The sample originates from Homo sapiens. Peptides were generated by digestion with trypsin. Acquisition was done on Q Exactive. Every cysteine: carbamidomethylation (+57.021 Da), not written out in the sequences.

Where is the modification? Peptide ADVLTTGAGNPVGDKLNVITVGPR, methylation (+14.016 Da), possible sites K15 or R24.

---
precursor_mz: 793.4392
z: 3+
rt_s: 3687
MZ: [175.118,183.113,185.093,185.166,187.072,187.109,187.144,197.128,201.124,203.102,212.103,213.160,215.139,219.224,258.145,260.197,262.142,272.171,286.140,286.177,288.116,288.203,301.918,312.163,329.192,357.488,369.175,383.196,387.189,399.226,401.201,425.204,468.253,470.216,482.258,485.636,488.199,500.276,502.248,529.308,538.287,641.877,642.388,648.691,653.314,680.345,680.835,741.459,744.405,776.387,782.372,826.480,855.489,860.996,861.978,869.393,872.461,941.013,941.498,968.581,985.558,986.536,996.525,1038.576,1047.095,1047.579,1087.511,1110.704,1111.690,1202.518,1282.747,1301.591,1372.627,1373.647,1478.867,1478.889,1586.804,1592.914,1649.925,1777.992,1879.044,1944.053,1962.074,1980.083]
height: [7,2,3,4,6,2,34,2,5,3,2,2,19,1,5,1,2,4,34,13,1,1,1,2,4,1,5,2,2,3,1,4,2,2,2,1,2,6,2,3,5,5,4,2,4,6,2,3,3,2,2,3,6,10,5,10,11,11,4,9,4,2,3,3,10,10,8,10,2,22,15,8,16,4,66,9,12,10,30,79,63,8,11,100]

The ions y1 at 175.118, y8 at 855.489 and y9 at 968.581 fit K15 and not R24. Modification site K15, peptide ADVLTTGAGNPVGDK[+14.0157]LNVITVGPR.

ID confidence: fairly confident, 90%
Assigned peaks: 175.12 y1, 183.11 internal TV-18, 185.09 internal TT-18, 185.17 internal VL-28, 187.07 b2, 187.14 internal LT-28, 197.13 internal PV, 201.12 internal TV, 203.10 internal TT, 212.10 internal NP, 213.16 internal VL, 215.14 internal LT, 258.15 a3, 272.17 y2, 286.14 b3, 312.16 y3-17, 329.19 y3, 369.18 internal PVGD, 399.23 b4, 482.26 b5-18, 500.28 b5, 529.31 y5, 641.88 y12^2+, 642.39 y6, 741.46 y7, 855.49 y8, 861.00 y17^2+, 968.58 y9, 1038.58 y21-17^2+, 1047.10 y21^2+, 1110.70 y10, 1282.75 y12, 1478.87 y14, 1592.91 y15, 1649.93 y16, 1777.99 y18, 1879.04 y19, 1962.07 y20-18, 1980.08 y20